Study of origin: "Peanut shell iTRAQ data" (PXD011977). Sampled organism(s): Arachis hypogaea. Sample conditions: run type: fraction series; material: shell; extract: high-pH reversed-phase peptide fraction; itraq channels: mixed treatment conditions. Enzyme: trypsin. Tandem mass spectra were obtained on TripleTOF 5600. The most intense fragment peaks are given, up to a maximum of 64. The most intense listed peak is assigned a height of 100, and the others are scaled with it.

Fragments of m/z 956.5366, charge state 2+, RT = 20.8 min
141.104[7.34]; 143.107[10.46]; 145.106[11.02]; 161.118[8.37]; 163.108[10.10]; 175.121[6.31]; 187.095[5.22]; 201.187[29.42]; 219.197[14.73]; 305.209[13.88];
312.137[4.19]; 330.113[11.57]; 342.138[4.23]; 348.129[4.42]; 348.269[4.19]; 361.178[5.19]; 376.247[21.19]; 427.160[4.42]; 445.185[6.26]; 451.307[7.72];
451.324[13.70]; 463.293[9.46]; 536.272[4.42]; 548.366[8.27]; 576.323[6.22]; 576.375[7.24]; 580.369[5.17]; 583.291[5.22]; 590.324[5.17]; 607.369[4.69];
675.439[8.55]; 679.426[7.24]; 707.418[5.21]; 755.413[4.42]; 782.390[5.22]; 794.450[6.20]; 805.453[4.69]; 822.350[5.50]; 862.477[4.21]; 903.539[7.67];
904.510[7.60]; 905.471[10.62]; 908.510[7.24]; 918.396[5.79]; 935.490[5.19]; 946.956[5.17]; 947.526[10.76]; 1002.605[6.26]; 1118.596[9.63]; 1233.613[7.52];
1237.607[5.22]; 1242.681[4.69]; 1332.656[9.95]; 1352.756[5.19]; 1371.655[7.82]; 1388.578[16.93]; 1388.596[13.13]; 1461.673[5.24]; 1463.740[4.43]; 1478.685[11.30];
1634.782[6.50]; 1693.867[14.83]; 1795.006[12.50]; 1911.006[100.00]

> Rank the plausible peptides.
(+304.21)-ASLVNDVDDVEK(+304.21)
Match confidence: very strong

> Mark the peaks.
376.247 b1, 451.324 y1, 947.526 prec-H2O^2, 1118.596 b8, 675.439 b4, 548.366 a3, 904.510 b6, 1233.613 b9, 576.375 b3, 679.426 y3, 794.450 y4, 1237.607 y8, 580.369 y2